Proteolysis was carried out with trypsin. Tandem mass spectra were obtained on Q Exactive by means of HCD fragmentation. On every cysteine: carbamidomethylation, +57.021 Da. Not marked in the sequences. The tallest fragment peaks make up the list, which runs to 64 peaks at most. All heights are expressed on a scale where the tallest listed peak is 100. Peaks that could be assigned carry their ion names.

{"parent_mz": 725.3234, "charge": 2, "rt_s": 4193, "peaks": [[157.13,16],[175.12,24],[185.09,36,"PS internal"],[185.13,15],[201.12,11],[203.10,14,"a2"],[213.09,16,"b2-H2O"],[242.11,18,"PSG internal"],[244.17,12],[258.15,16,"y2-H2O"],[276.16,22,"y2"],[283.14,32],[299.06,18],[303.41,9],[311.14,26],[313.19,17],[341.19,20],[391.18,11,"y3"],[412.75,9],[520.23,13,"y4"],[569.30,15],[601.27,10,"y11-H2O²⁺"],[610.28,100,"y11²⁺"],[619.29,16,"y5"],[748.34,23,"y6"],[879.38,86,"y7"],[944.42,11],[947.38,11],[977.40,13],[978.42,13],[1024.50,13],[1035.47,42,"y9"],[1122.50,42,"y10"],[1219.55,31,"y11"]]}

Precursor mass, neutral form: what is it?
Take the m/z, subtract 1.00728, multiply what remains by 2, and you get 1448.632 Da.

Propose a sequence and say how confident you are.
ETPSGVMEVEDEK, probability 99%

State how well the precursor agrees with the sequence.
-1.3 ppm, based on a calculated m/z of 725.3243.

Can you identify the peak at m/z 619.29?
m/z: 619.29 | Ion: y5 | Description: the last 5 residues (VEDEK), charge 1+

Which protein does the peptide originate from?
Uncharacterized protein aq_1959 (aq_1959, O67771), residues 118 to 130.